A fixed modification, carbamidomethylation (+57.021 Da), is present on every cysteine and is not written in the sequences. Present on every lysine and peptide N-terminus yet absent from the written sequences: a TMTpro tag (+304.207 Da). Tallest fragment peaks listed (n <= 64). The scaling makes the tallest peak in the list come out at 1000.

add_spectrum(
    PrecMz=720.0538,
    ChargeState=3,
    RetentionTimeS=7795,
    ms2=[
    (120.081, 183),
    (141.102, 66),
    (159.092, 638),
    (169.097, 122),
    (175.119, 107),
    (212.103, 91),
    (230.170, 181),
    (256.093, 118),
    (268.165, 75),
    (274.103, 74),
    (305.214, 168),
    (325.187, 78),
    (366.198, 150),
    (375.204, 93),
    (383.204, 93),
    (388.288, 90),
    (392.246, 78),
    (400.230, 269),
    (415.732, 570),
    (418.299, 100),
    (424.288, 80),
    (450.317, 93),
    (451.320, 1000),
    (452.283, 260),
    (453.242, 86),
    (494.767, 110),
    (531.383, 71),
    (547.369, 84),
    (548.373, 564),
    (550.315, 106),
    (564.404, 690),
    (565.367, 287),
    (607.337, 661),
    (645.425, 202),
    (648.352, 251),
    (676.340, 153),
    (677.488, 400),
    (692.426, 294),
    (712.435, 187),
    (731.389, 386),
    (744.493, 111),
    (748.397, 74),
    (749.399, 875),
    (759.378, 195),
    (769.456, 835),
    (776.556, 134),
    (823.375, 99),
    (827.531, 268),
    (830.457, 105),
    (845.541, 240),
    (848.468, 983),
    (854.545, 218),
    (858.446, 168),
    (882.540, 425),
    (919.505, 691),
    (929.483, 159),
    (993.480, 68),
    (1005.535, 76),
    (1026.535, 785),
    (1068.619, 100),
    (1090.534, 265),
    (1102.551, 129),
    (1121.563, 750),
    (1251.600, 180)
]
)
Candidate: FLFGIWPAVM(+15.99)FEPQR
Probability correct: 0.99
Other possibilities: none
Mods: oxidation on M10
Elemental formula: C99[13C]7H153N21[15N]2O23S
Theoretical neutral mass: 2157.1406 Da
Explained intensity: 34%
Bond coverage: 11 of 14
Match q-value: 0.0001
Protein: Alkaline ceramidase 3 (Acer3, Q9D099)
Protein's organism: Mus musculus
Precursor neutral mass: 2157.140 Da
Order taken from the database: A8-V9, F11-E12, P13-Q14
Annotation:
  120.081 imm. F
  159.092 imm. W
  175.119 y1
  268.165 PAV internal
  305.214 whole tag
  383.204 y3-NH3
  400.230 y3
  424.288 a1
  452.283 b1
  565.367 b2
  676.340 y5
  712.435 b3
  759.378 y6-CH4SO
  769.456 b4
  823.375 y6
  854.545 a5
  858.446 y7-CH4SO
  882.540 b5
  929.483 y8-CH4SO
  993.480 y8
  1026.535 y9-CH4SO
  1068.619 b6
  1090.534 y9
Looks chimeric with: DLDTVASDMMVLLK, 3+, precursor 720.40. Ions: y1 451.320, y2 564.404, b3 648.352, y3 677.488, b4 749.399, y4 776.556, b5 848.468, b6 919.505, b8 1121.563

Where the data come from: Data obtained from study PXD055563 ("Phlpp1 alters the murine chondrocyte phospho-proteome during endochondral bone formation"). Material from Mus musculus was analysed. Recorded for this sample: material: chondrocytes; extract: total protein (unenriched); fraction: 08. Digested with trypsin. The instrument was Orbitrap Fusion Lumos.